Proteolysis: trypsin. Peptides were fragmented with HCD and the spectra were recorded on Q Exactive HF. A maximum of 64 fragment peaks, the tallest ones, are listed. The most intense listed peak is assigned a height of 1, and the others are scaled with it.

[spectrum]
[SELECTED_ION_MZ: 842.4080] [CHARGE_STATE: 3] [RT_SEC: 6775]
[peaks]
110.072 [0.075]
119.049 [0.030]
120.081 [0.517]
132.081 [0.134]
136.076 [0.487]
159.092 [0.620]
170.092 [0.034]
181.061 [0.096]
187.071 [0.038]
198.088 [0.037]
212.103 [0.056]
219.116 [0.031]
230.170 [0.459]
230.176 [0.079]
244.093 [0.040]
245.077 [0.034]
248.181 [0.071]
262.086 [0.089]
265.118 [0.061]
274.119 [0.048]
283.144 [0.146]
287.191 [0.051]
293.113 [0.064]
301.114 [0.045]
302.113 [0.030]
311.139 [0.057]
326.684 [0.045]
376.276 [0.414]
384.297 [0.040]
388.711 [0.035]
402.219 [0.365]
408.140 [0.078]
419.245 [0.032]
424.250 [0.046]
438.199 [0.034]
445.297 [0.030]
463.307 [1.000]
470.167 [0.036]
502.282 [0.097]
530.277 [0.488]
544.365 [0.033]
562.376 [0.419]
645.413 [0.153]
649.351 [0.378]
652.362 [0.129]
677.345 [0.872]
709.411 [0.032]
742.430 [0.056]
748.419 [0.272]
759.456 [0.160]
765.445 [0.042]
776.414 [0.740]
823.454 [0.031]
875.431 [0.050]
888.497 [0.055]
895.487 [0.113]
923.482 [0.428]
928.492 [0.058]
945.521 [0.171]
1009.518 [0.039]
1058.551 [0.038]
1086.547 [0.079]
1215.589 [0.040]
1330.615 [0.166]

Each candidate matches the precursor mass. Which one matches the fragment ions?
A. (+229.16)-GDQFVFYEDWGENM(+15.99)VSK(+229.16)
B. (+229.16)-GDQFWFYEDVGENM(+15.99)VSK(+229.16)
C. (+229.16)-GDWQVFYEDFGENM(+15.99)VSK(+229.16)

A, i.e. (+229.16)-GDQFVFYEDWGENM(+15.99)VSK(+229.16).

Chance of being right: 0.99
Ions assigned: immonium F (120.081), immonium Y (136.076), immonium W (159.092), int GE (187.071), cleaved tag (230.170), int DQ (244.093), int ED (245.077), int NM(+15.99) (262.086), int YE-CO (265.118), int DW-CO (274.119), int FY-CO (283.144), b(1) (287.191), int YE (293.113), int GEN (301.114), int DW (302.113), int FY (311.139), y(1) (376.276), b(2) (402.219), int YED (408.140), y(2)-H2O (445.297), y(2) (463.307), a(3) (502.282), b(3) (530.277), y(3)-H2O (544.365), y(3) (562.376), y(4)-CH4SO (645.413), a(4) (649.351), b(4) (677.345), y(4) (709.411), a(5) (748.419), y(5)-CH4SO (759.456), b(5) (776.414), y(5) (823.454), y(6)-CH4SO (888.497), a(6) (895.487), b(6) (923.482), y(7)-CH4SO (945.521), y(7) (1009.518), a(7) (1058.551), b(7) (1086.547), b(8) (1215.589), b(9) (1330.615)